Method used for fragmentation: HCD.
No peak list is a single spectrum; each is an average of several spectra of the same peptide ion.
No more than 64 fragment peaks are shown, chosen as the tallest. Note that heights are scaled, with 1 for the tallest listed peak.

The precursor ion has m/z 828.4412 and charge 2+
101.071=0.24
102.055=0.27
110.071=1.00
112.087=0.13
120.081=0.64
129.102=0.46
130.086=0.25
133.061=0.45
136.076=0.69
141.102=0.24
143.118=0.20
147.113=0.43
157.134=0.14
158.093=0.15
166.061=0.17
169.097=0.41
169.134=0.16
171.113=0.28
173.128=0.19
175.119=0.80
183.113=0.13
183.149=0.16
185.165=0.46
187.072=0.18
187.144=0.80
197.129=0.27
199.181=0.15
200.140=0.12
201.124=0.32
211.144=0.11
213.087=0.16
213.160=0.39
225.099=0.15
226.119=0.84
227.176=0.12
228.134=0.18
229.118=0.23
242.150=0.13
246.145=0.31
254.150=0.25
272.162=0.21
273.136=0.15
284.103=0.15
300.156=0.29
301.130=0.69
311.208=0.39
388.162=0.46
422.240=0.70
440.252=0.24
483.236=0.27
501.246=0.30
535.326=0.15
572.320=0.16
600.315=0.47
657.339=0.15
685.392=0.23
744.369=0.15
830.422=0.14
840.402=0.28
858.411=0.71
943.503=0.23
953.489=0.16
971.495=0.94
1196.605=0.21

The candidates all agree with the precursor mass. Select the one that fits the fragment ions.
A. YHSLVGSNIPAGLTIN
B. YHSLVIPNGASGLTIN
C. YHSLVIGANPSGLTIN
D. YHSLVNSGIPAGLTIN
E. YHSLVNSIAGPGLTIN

Candidate A. Matching b and y ions: 12 for A, 8 for B, 8 for C, 10 for D and 7 for E.

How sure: 0.99
Peaks accounted for:
imm. H: 110.071
y(1): 133.061
imm. Y: 136.076
PAG internal: 226.119
y(2)-H2O: 228.134
y(2)-NH3: 229.118
AGL internal: 242.150
y(2): 246.145
GLT-H2O internal: 254.150
GLT internal: 272.162
a(2): 273.136
b(2): 301.130
b(3): 388.162
PAGLT internal: 440.252
b(4)-H2O: 483.236
b(4): 501.246
a(5): 572.320
b(5): 600.315
b(6): 657.339
y(7): 685.392
b(7): 744.369
a(8): 830.422
b(8)-H2O: 840.402
b(8): 858.411
a(9): 943.503
b(9)-H2O: 953.489
b(9): 971.495
b(12): 1196.605